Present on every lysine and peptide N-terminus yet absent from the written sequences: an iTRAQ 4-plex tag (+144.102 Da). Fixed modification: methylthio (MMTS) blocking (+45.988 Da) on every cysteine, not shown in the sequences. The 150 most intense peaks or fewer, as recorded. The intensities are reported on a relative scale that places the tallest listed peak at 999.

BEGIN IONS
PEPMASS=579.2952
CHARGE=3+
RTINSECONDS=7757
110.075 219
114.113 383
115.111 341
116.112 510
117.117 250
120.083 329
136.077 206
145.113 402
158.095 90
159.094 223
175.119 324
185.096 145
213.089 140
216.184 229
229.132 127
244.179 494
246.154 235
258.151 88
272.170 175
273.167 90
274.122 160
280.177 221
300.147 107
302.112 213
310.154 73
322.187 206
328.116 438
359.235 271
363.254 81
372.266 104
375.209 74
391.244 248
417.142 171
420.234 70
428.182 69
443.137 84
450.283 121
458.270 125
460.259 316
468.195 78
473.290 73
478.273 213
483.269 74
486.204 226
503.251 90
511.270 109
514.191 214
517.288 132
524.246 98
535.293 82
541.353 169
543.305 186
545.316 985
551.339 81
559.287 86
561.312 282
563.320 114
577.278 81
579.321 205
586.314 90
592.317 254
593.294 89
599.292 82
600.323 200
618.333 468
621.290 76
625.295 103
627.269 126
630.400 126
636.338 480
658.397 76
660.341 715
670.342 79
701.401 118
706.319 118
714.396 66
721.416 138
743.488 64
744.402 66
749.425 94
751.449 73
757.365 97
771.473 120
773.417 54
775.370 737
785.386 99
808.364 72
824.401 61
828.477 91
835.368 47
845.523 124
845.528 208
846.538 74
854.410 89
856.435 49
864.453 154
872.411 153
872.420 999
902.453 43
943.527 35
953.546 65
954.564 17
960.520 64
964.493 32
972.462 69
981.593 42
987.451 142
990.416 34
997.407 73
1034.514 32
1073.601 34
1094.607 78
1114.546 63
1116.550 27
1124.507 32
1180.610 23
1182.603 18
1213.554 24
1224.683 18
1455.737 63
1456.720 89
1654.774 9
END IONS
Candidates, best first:
- VFSTGIDPDDWIAR - confident, 99%
Modified residues: only the fixed ones
Formula: C76[13C]3H118N19[15N]O24
Share of listed intensity explained: 55%
Bond coverage: 12 of 13
From protein: YbhB/YbcL family Raf kinase inhibitor-like protein (DN052_12595, A0A2W1KCW1)
Protein positions: 6-19
Taxon: Acidithiobacillus ferrooxidans
Observed mass: 1734.864 Da
Order taken from the database: T4-G5
Annotated peaks: [(114.113, "reporter"), (115.111, "reporter"), (116.112, "reporter"), (117.117, "reporter"), (120.083, "immonium F"), (158.095, "y1-NH3"), (159.094, "immonium W"), (175.119, "y1"), (216.184, "a1"), (229.132, "y2-NH3"), (244.179, "b1"), (246.154, "y2"), (273.167, "y4++"), (302.112, "internal DW"), (359.235, "y3"), (363.254, "a2"), (391.244, "b2"), (443.137, "internal DPDD"), (450.283, "a3"), (460.259, "b3-H2O"), (478.273, "b3"), (514.191, "internal PDDW"), (545.316, "y4"), (561.312, "b4-H2O"), (618.333, "b5-H2O"), (621.290, "y11-NH3++"), (627.269, "internal PDDWI"), (636.338, "b5"), (660.341, "y5"), (749.425, "b6"), (757.365, "y6-H2O"), (775.370, "y6"), (854.410, "y7-H2O"), (864.453, "b7"), (872.420, "y7"), (987.451, "y8")]

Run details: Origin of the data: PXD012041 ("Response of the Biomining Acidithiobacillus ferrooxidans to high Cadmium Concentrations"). Derived from Acidithiobacillus ferrooxidans ATCC 53993. Conditions of this sample: strain: ATCC 53993; material: cells; itraq mix: control (114), adapted to 100 mM CdSO4 (115), 60 min shock in 75 mM CdSO4 (116). Proteolytic enzyme: trypsin. The data come from TripleTOF 5600.